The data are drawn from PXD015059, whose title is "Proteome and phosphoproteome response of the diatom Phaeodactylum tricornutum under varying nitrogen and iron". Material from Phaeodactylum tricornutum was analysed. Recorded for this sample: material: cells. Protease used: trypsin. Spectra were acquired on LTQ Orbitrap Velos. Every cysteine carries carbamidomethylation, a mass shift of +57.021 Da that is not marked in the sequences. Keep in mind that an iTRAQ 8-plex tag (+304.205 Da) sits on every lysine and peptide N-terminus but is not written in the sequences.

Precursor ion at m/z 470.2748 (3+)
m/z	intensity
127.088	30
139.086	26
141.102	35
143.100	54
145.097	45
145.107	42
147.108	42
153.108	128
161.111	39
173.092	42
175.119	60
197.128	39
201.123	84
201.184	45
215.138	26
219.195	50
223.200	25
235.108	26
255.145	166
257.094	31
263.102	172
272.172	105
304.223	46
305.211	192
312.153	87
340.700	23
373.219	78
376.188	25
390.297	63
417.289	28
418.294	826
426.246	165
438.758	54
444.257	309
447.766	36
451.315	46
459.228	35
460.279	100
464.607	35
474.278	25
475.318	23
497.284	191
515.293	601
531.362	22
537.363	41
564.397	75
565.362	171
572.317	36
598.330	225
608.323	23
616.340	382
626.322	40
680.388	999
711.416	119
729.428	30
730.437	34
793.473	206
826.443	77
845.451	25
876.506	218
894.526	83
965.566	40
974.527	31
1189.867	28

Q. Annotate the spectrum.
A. 680.388 b3, 418.294 b1, 515.293 y5, 616.340 y6, 444.257 y4, 598.330 y6-H2O, 876.506 b5-H2O, 793.473 b4, 305.211 whole tag, 497.284 y5-H2O, 263.102 int. FD, 565.362 b2, 255.145 y2-NH3, 426.246 y4-H2O, 711.416 y7-H2O, 272.172 y2, 894.526 b5, 373.219 y3, 826.443 y8-H2O, 390.297 a1, 175.119 y1, 145.097 int. TA-CO, 173.092 int. TA, 537.363 a2, 965.566 b6, 197.128 int. LT-H2O, 464.607 precursor-NH3 3+, 729.428 y7, 235.108 int. FD-CO, 215.138 int. LT, 376.188 int. FDL

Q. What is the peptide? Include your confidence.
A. IFDLTAATPR
Certainty: 99%
Lower-ranked matches: n/a

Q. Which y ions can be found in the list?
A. y1, y2, y3, y4, y5, y6 and y7.

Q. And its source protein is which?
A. Methyltransferase domain-containing protein (PTTT1_LOCUS3996, A0A8J9X2X1), residues 103 to 112.

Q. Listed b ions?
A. b1, b2, b3, b4, b5 and b6.

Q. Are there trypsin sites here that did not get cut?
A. Zero.